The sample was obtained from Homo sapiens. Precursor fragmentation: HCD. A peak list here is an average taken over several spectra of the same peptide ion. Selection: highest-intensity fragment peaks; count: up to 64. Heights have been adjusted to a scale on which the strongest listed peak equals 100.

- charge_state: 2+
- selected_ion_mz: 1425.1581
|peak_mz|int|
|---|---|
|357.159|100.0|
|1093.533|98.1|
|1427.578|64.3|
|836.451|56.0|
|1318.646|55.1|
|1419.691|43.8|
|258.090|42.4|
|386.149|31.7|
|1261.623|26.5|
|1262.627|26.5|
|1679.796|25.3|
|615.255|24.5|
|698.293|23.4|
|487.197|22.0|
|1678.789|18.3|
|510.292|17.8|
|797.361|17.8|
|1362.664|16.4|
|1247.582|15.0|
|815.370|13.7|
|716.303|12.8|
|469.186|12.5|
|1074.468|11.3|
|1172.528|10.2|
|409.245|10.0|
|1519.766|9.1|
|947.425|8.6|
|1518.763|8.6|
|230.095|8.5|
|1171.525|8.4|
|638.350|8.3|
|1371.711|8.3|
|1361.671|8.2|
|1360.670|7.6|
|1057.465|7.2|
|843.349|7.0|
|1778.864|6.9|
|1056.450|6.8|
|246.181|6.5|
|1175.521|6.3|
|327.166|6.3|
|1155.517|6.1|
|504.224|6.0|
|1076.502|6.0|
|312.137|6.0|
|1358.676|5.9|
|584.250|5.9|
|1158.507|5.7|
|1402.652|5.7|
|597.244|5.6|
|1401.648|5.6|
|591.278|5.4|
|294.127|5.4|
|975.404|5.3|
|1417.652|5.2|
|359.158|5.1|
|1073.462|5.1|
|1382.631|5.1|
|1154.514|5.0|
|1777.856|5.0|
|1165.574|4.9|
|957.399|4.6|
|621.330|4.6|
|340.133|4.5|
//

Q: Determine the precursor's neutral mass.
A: 2848.302 Da, from (m/z − 1.00728) × 2.

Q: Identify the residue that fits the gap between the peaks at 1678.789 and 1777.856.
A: The difference is 99.067, which corresponds to valine (V), residue mass 99.068.

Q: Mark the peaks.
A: 246.181 y2, 409.245 y3, 510.292 y4, 638.350 y5, 836.451 y7, 1093.533 y9, 1261.623 y11, 1318.646 y12, 1419.691 y13, 1518.763 y14, 1678.789 y15, 1777.856 y16, 258.090 b2, 357.159 b3, 843.349 b7, 1171.525 b10, 621.330 y5-NH3, 1076.502 y9-NH3, 230.095 a2, 327.166 PTQ internal, 386.149 PC(+57.02)Q internal, 487.197 PC(+57.02)QT internal, 584.250 PC(+57.02)PTQ internal, 591.278 PTQTY internal, 615.255 PC(+57.02)QTQ internal, 716.303 PC(+57.02)QTQT internal, 1172.528 b10 M+1, 1262.627 y11 M+1, 1519.766 y14 M+1, 1679.796 y15 M+1, 1778.864 y16 M+1

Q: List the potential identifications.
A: C(+57.02)PVPC(+57.02)QTQTVC(+57.02)VTGPAPC(+57.02)PTQTYVK
Assignment confidence: near certain, 99%
Next best: none close

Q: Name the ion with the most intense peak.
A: m/z 357.159: b3, the first 3 residues (CPV), charge 1+.